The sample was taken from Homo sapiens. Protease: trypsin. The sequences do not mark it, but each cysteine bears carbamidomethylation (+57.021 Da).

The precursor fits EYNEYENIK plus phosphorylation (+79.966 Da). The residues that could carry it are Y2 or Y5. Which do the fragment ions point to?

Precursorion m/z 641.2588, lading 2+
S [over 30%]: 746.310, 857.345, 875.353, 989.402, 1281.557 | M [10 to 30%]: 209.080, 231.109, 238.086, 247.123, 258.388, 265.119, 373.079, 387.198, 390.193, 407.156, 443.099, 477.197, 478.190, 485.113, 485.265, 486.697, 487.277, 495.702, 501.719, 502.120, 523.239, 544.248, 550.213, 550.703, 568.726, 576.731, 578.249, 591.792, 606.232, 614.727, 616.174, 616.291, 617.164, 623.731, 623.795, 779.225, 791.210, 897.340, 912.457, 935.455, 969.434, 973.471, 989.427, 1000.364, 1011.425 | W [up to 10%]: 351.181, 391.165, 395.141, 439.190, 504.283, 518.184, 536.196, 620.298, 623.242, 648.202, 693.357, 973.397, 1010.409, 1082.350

y(5) at 746.310, y(6) at 875.353 and y(7) at 989.402 can be matched with the modification on Y5, but not with it on Y2. The site is Y5: EYNEY[+79.9663]ENIK.

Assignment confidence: 99%
Peak identities:
746.310  y(5)
875.353  y(6)
989.402  y(7)
576.731  y(8)++
407.156  b(3)
536.196  b(4)
779.225  b(5)
485.265  y(4)-H2O
857.345  y(6)-H2O
518.184  b(4)-H2O
265.119  a(2)
502.120  int EY[+79.9663]E